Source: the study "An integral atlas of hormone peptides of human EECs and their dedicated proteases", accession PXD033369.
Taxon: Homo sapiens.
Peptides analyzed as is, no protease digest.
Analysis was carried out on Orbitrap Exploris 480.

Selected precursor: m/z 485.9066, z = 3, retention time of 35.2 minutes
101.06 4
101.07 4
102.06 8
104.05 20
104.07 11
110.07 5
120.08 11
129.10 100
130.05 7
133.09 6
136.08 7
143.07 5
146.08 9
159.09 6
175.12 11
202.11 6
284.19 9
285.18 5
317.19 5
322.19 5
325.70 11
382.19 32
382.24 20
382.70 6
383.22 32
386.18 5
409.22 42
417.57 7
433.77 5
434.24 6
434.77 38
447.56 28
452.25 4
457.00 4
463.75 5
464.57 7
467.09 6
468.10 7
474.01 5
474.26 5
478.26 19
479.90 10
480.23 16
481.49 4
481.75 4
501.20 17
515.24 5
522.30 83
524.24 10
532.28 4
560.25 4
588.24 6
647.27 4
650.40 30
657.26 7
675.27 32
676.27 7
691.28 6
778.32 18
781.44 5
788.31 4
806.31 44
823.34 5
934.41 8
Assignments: 522.30 -> y4 | 806.31 -> b7 | 409.22 -> y3 | 675.27 -> b6 | 650.40 -> y5 | 447.56 -> y11^3 | 104.05 -> imm(M) | 478.26 -> y8^2 | 778.32 -> a7 | 501.20 -> b4 | 480.23 -> p-NH3^3 | 175.12 -> y1 | 120.08 -> imm(F) | 325.70 -> y5^2 | 524.24 -> b9^2 | 479.90 -> p-H2O^3 | 934.41 -> b8 | 657.26 -> b6-H2O | 588.24 -> b5 | 386.18 -> b3 | 322.19 -> y2 | 515.24 -> b9-H2O^2 | 781.44 -> y6 | 317.19 -> y5-NH3^2 | 647.27 -> a6 | 560.25 -> a5 | 788.31 -> b7-H2O
Peptide: DNRDSSMKLSFR
Probability correct: 0.99
Also possible: nothing close
Chemical formula: C59H98N20O21S
Calculated mass: 1454.6936 Da
Precursor error: +3.0 ppm
Matched intensity: 53%
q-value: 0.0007
Neutral mass: 1454.698 Da
Order taken from the database: N2-R3